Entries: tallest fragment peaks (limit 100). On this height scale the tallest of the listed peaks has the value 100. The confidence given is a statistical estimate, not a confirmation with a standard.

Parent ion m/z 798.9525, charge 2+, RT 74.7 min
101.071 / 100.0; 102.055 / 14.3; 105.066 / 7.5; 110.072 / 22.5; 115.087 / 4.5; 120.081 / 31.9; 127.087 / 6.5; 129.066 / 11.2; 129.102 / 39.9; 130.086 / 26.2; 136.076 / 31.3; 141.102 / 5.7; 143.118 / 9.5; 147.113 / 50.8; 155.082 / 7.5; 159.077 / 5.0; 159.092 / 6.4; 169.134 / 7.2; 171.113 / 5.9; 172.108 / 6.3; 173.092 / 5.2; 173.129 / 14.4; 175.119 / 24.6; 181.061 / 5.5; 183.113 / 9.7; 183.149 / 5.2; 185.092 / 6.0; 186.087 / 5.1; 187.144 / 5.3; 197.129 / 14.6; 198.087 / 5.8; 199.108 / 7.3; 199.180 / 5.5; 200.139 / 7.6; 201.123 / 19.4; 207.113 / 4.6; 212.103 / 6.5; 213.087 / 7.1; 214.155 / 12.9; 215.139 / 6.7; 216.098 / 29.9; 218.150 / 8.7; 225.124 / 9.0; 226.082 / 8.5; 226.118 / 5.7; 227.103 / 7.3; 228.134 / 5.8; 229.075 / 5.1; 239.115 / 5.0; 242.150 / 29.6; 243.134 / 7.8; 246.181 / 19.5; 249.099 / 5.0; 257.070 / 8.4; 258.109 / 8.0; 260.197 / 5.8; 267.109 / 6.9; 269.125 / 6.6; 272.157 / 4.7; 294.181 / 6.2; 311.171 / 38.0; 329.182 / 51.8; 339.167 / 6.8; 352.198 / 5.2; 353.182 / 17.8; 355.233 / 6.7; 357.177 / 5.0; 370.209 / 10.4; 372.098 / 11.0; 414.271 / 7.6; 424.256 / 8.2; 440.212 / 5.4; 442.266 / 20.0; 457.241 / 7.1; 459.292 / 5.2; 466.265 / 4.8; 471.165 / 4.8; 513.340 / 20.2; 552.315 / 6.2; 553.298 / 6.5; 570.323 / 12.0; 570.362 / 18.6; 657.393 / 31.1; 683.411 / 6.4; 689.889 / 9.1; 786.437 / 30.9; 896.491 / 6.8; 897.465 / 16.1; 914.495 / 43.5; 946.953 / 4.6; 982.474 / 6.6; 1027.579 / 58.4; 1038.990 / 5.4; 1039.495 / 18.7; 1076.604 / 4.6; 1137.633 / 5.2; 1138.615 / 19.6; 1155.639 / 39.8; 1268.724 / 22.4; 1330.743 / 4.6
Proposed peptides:
- LSQLQLQESGPGLVK 99%
Modifications: none
Calculated mass: 1595.8883 Da
Mass error: +1.4 ppm
Bonds covered: 11 of 14
Protein: Immunoglobulin heavy variable 4-39 (IGHV4-39, P01824)
Taxon: Homo sapiens
Neutral mass: 1595.890 Da
Assigned peaks:
101.071 imm. Q
102.055 imm. E
127.087 int. GP-CO
129.102 y1-H2O
130.086 y1-NH3
143.118 int. GL-CO
147.113 y1
155.082 int. GP
171.113 int. GL
173.129 a2
183.113 b2-H2O
198.087 int. SQ-H2O
201.123 b2
212.103 int. GPG
214.155 int. QL-CO
216.098 int. SQ
242.150 int. QL
246.181 y2
258.109 int. QE
311.171 b3-H2O
329.182 b3
355.233 int. LQL
370.209 int. QLQ
414.271 a4
424.256 b4-H2O
442.266 b4
457.241 int. SQLQ
513.340 y5
552.315 b5-H2O
553.298 b5-NH3
570.323 b5
570.362 y6
657.393 y7
683.411 b6
689.889 y13-H2O^2
786.437 y8
896.491 y9-H2O
897.465 y9-NH3
914.495 y9
1027.579 y10
1137.633 y11-H2O
1138.615 y11-NH3
1155.639 y11
1268.724 y12

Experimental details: The specimen is from Homo sapiens. Sample conditions: material: saliva; clinical group: healthy; fraction: 6. Fragmentation type: HCD.